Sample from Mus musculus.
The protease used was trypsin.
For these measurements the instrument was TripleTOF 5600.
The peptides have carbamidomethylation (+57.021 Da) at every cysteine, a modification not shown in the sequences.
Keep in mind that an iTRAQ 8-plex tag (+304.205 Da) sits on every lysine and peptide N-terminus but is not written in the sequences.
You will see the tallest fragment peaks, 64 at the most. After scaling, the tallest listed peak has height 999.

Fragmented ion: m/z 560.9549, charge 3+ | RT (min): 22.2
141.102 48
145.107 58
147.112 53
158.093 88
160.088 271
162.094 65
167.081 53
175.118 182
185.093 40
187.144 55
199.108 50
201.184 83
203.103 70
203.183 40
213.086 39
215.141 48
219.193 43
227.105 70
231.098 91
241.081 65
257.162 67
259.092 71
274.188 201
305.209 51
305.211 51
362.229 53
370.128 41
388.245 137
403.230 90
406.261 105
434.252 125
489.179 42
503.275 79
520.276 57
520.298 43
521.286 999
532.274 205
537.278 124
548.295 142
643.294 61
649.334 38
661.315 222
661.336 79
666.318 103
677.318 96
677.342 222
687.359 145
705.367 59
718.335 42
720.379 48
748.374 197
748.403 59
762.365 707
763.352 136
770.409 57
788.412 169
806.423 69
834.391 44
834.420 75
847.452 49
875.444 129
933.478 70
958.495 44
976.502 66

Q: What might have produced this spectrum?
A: TDPSTLTEEEVR
Probability: 99%
Lower-ranked matches: none in contention

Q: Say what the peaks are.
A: y1-NH3 158.09, int. PS-H2O 167.08, y1 175.12, int. PS 185.09, int. TL-CO 187.14, int. TE-CO 203.10, int. DP 213.09, int. TL 215.14, int. TE 231.10, int. EE-H2O 241.08, y2-NH3 257.16, int. EE 259.09, y2 274.19, whole tag 305.21, y3 403.23, b1 406.26, b2-H2O 503.28, b2 521.29, y4 532.27, y5-H2O 643.29, y5 661.32, b4-H2O 687.36, b4 705.37, y6 762.37, b5-H2O 788.41, b5 806.42, y7 875.44, y8-H2O 958.50, y8 976.50

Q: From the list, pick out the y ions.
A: y1, y2, y3, y4, y5, y6, y7 and y8.

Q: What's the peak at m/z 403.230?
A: The peak at m/z 403.230 is assigned to y3, which represents the last 3 residues (EVR), charge 1+.